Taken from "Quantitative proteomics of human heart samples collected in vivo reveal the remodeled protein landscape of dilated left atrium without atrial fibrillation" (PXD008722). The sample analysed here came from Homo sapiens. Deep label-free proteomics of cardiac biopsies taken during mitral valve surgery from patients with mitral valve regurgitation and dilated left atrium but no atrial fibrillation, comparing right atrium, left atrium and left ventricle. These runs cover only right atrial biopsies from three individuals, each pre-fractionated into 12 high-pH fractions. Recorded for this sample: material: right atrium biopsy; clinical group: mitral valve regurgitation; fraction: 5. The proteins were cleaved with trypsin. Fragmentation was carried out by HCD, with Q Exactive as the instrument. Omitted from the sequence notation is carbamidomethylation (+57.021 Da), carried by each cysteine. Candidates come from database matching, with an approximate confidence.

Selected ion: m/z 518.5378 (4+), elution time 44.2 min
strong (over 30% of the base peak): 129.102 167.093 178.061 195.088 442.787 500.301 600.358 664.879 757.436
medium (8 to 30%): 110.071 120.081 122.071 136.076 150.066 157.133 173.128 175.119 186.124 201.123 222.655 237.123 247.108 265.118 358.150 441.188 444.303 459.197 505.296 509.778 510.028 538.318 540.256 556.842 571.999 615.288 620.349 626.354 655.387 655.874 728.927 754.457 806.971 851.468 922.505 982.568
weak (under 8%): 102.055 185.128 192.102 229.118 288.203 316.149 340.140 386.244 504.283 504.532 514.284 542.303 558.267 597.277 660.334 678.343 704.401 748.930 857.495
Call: GHYTVGKESIDLVLDRIR
Reliability: confident, 99%
Other possibilities: none close
Calculated mass: 2070.1222 Da
Bond coverage: 15 of 17
Residues the ladder does not order: V13-D15
Explained peaks: y1 (175.119), y2 (288.203), y3 (444.303), y3^2 (222.655), y6^2 (386.244), y7^2 (442.787), y8^2 (500.301), y9^2 (556.842), y10^2 (600.358), y11^2 (664.879), y12^2 (728.927), y13^2 (757.436), y13^3 (505.296), y14^2 (806.971), y14^3 (538.318), y15^2 (857.495), y15^3 (571.999), y16^3 (626.354), y17^4 (504.283), b2 (195.088), b3 (358.150), b4 (459.197), b5 (558.267), b6 (615.288), y4-NH3 (542.303), y5-NH3 (655.387), y6-NH3 (754.457), y8-NH3 (982.568), y11-H2O^2 (655.874), y13-NH3^2 (748.930), b3-H2O (340.140), b4-H2O (441.188), b5-H2O (540.256), b6-H2O (597.277), a2 (167.093), prec-NH3^4 (514.284), internal TV-CO (173.128), internal GK (186.124), internal TV (201.123), internal ID (229.118), internal YT-CO (237.123), internal YT-H2O (247.108), internal YT (265.118), internal SID (316.149), E immonium (102.055), H immonium (110.071), Y immonium (136.076), y17^4 iso1 (504.532)